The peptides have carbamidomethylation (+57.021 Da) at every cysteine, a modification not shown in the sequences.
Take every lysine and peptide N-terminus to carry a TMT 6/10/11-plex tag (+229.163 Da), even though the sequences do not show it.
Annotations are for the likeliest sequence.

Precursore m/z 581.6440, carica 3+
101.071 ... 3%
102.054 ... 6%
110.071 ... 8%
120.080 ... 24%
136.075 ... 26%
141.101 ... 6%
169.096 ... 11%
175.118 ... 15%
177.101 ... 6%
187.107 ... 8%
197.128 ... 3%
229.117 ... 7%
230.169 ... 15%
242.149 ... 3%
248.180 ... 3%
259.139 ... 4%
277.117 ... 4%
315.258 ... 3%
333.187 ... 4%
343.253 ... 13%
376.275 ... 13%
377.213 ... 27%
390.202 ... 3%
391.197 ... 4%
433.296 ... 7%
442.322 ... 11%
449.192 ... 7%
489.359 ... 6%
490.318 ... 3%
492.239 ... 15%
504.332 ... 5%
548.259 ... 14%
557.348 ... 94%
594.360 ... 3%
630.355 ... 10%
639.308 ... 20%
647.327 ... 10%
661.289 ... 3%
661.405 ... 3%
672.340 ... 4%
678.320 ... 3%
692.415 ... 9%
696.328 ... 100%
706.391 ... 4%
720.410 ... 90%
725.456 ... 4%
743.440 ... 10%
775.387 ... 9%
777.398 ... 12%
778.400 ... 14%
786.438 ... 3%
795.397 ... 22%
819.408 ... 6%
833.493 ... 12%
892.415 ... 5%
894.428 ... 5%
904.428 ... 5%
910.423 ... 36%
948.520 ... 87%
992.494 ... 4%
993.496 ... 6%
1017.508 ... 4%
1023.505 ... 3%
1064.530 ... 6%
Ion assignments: imm. F at 120.080, imm. Y at 136.075, y1 at 175.118, int(LD) at 229.117, intact tag at 230.169, y2-NH3 at 259.139, a1 at 315.258, b1 at 343.253, y3 at 377.213, b2 at 442.322, y4 at 492.239, b3 at 557.348, y5 at 639.308, y6-H2O at 678.320, a4 at 692.415, y6 at 696.328, b4 at 720.410, y7 at 795.397, b5 at 833.493, y8-H2O at 892.415, y8 at 910.423, b6 at 948.520, y9 at 1023.505
Likeliest peptide: LVDYLDVGFDTTR
Confidence in the match: high, 99%
Modified residues: only the fixed ones
Intensity explained: 72%
Cleavages seen: 11 of 12
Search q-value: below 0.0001
Protein: Collagen type VI alpha 3 chain (COL6A3, A0ABI7X184)
Species: Felis catus
Measured neutral mass: 1741.910 Da

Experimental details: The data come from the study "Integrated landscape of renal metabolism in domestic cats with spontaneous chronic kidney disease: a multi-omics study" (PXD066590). Source organism: Felis catus. Experimental condition: material: kidney cortex. Cleaved with trypsin. Data acquired on Orbitrap Fusion Lumos.